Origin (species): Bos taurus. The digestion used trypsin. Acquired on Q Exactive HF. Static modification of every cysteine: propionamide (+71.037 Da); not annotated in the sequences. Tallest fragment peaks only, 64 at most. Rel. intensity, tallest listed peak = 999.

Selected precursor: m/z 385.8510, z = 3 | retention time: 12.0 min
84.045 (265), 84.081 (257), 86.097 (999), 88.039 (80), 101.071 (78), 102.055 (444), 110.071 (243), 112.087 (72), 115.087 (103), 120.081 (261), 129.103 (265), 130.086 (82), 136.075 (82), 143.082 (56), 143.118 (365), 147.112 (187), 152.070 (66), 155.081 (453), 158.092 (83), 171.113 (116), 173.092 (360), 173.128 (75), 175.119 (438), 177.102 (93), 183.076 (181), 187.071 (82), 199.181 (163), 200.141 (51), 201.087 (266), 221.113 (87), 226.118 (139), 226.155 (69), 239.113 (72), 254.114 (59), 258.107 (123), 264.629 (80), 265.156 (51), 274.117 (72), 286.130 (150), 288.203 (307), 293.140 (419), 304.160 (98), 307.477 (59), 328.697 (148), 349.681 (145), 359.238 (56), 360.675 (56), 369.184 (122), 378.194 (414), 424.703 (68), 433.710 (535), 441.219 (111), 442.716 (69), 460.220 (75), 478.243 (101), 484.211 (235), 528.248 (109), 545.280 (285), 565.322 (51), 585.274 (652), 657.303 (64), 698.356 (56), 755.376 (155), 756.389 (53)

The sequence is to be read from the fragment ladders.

Given a precursor m/z of 385.8510 and a charge of 3+, the neutral mass equals 1154.531 Da.

From a start of water plus a proton (19.018), the y ions read from the C-terminal end:
y1 175.119: +156.101 = R
y2 304.160: +129.041 = E
y3 441.219: +137.059 = H
y4 528.248: +87.029 = S
y5 585.274: +57.026 = G
y6 698.356: +113.082 = L/I
y7 755.376: +57.020 = G
From the final y ion to the whole peptide (MH+): 400.16 = a gap, not read here

From these steps alone: <400.16>GLGSHER. Mass does not tell L from I, so L stands for either.

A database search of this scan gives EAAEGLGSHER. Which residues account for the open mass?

Gap 400.16 -> EAAE (400.159)
Whole peptide: calculated 1154.532 Da, measured 1154.531.

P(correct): 0.99
What each peak is:
- 175.119: y1
- 304.160: y2
- 441.219: y3
- 221.113: y3++
- 528.248: y4
- 264.629: y4++
- 585.274: y5
- 293.140: y5++
- 698.356: y6
- 349.681: y6++
- 755.376: y7
- 378.194: y7++
- 442.716: y8++
- 201.087: b2
- 158.092: y1-NH3
- 369.184: y7-H2O++
- 433.710: y8-H2O++
- 183.076: b2-H2O
- 254.114: b3-H2O
- 102.055: a1
- 173.092: a2
- 115.087: int AA-CO
- 143.082: int AA
- 143.118: int GL-CO
- 171.113: int GL
- 187.071: int EG
- 258.107: int AEG
- 84.045: Imm-E-H2O
- 86.097: Imm-L/I
- 110.071: Imm-H
- 112.087: Imm-R-NH3